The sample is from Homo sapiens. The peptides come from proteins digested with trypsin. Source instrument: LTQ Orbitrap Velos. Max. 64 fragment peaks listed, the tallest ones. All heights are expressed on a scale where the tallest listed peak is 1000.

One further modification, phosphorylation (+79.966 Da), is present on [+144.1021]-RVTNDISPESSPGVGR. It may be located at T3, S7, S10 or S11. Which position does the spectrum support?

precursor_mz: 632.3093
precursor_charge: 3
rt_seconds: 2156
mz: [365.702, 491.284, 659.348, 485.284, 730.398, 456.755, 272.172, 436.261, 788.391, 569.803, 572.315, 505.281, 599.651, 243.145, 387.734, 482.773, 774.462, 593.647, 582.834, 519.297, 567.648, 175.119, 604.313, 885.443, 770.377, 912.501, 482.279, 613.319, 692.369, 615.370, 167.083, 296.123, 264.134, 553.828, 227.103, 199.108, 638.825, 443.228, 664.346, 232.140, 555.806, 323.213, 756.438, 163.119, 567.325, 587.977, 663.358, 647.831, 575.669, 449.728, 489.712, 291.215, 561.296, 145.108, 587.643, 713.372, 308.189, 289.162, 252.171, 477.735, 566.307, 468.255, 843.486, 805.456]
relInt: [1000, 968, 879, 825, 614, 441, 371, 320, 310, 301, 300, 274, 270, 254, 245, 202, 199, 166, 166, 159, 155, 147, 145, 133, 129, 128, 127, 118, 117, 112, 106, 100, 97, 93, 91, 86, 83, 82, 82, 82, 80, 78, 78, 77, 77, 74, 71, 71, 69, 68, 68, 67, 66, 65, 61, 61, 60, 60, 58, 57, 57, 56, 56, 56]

[+144.1021]-RVTNDIS[+79.9663]PESSPGVGR, modified at S7. The fragment evidence, y(7) at 659.348, y(8) at 788.391 and y(9) at 885.443, agrees with S7 but not with S10. The signal assigned to b(5) 2+ at 365.702, b(4) at 615.370 and b(5) at 730.398 is compatible with S7 and not with T3. y(6) at 572.315, y(7) at 659.348 and y(8) at 788.391 can be matched with the modification on S7, but not with it on S11.

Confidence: secure
Matched peaks: 145.108 tag ion, 175.119 y(1), 199.108 int(PE-CO), 227.103 int(PE), 232.140 y(2), 243.145 y(5) 2+, 308.189 b(4) 2+, 365.702 b(5) 2+, 443.228 y(9) 2+, 456.755 b(7)-H3PO4 2+, 468.255 y(5)-NH3, 477.735 y(10)-H3PO4 2+, 485.284 y(5), 505.281 b(8)-H3PO4 2+, 569.803 b(9)-H3PO4 2+, 572.315 y(6), 599.651 p-H3PO4 3+, 613.319 b(10)-H3PO4 2+, 615.370 b(4), 659.348 y(7), 713.372 b(5)-NH3, 730.398 b(5), 770.377 y(8)-H2O, 788.391 y(8), 843.486 b(6), 885.443 y(9), 912.501 b(7)-H3PO4